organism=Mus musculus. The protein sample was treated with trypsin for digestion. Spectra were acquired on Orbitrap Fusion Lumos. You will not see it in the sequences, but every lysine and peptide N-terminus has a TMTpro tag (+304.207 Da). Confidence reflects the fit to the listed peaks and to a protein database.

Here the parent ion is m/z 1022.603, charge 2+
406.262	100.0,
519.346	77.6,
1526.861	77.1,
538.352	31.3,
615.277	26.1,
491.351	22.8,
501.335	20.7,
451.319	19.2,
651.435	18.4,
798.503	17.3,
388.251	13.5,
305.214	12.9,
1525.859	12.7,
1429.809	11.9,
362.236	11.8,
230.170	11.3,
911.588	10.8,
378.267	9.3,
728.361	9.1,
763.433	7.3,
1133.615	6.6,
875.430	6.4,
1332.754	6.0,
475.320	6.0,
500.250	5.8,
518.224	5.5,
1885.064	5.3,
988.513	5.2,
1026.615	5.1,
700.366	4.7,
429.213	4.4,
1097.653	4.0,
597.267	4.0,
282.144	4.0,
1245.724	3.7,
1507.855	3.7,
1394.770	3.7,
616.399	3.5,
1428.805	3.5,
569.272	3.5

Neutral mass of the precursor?
The value is 2043.191 Da, the product of (m/z − 1.00728) and 2.

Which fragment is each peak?
y1 +K = 451.319 | y2 +S = 538.352 | y3 +L = 651.435 | y4 +F = 798.503 | y5 +I = 911.588 | y6 +D = 1026.615 | y7 +A = 1097.653 | y10 +PSF = 1428.805 | y11 +P = 1525.859 | y11(2+) = 763.433 | b1 +T = 406.262 | b2 +I = 519.346 | b3 +P = 616.399 | b8 = 1133.615 | y11-H2O = 1507.855 | b2-H2O = 501.335 | a1 = 378.267 | a2 = 491.351 | internal PPS = 282.144 | internal PPSF = 429.213 | internal PPSFA = 500.250 | internal PSFAD = 518.224 | internal PPSFAD = 615.277 | intact tag = 305.214

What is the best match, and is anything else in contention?
TIPPSFADIFLSK
Confidence: firm, 99%
Not ruled out: none found

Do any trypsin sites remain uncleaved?
Missed cleavages: none.

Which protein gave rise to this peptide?
Immunoglobulin heavy constant mu (Ighm, P01872), residues 227 to 239.

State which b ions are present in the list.
b1, b2, b3 and b8.